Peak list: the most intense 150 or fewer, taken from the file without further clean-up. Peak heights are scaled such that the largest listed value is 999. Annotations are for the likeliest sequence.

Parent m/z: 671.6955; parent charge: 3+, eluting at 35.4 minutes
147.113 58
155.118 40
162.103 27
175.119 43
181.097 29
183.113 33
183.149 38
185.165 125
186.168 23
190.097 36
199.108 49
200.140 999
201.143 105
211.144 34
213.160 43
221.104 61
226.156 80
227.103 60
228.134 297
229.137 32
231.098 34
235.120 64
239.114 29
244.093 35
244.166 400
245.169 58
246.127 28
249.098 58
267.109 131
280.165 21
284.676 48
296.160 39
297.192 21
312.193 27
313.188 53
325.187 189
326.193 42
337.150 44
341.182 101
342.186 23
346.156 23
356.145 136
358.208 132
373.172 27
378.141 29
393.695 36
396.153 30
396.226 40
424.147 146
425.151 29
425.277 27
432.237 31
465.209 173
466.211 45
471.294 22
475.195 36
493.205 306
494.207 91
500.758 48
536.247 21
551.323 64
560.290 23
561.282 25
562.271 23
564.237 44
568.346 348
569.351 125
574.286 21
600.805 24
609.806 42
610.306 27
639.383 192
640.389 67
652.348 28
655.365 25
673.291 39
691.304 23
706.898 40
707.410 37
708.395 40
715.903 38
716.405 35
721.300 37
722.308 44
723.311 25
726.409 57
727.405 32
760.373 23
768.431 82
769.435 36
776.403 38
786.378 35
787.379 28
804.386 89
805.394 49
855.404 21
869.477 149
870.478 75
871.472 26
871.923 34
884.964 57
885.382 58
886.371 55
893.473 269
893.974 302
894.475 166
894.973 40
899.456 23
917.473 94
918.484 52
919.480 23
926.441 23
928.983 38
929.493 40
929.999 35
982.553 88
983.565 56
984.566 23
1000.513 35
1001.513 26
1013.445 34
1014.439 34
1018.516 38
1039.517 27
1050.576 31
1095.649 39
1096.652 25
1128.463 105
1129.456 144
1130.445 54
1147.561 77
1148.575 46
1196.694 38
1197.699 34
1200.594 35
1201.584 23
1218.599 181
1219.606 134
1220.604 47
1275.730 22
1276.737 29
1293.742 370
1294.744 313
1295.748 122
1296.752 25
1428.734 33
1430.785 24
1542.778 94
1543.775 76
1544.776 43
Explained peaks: 147.113: y1, 181.097: int PT-H2O, 183.149: int PL-CO, 199.108: int PT, 200.140: a2, 201.143: a2 isotope, 211.144: int PL, 226.156: y2-H2O, 227.103: int PE, 228.134: b2, 229.137: b2 isotope, 231.098: int TE, 235.120: int HP, 239.114: int EH-CO, 244.166: y2, 245.169: y2 isotope, 249.098: int EH-H2O, 267.109: int EH, 284.676: y5 2+, 297.192: a3, 312.193: int PTL, 325.187: b3, 326.193: b3 isotope, 341.182: y3-NH3, 342.186: y3-NH3 isotope, 356.145: int PEE, 358.208: y3, 378.141: int EEH-H2O, 396.153: int EEH, 396.226: int APLN, 425.277: int PTLL, 465.209: int EHPT, 466.211: int EHPT isotope, 471.294: y4, 493.205: int PEEH, 494.207: int PEEH isotope, 551.323: y5-NH3, 568.346: y5, 569.351: y5 isotope, 639.383: y6, 640.389: y6 isotope, 655.365: int PTLLTE, 691.304: int PEEHPT, 706.898: y13-H2O 2+, 715.903: y13 2+, 716.405: y13 2+ isotope, 768.431: y7, 769.435: y7 isotope, 869.477: y8, 870.478: y8 isotope, 884.964: y16-NH3 2+, 893.473: y16 2+, 893.974: y16 2+ isotope, 894.475: y16 2+ 2nd isotope, 894.973: y16 2+ 3rd isotope, 982.553: y9, 983.565: y9 isotope, 984.566: y9 2nd isotope, 1095.649: y10, 1096.652: y10 isotope, 1196.694: y11, 1197.699: y11 isotope, 1275.730: y12-H2O, 1276.737: y12-H2O isotope, 1293.742: y12, 1294.744: y12 isotope, 1295.748: y12 2nd isotope, 1296.752: y12 3rd isotope, 1542.778: b14, 1543.775: b14 isotope, 1544.776: b14 2nd isotope
Putative peptide: [+57.0215]-VAPEEHPTLLTEAPLNPK - more likely than not

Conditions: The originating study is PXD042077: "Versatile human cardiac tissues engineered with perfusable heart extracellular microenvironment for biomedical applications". In terms of species, the sample is from Sus scrofa domesticus. Conditions of this sample: material: decellularized heart extracellular matrix hydrogel. Protein digestion was performed with trypsin. Instrument used: Q Exactive HF. Fragmentation used: HCD.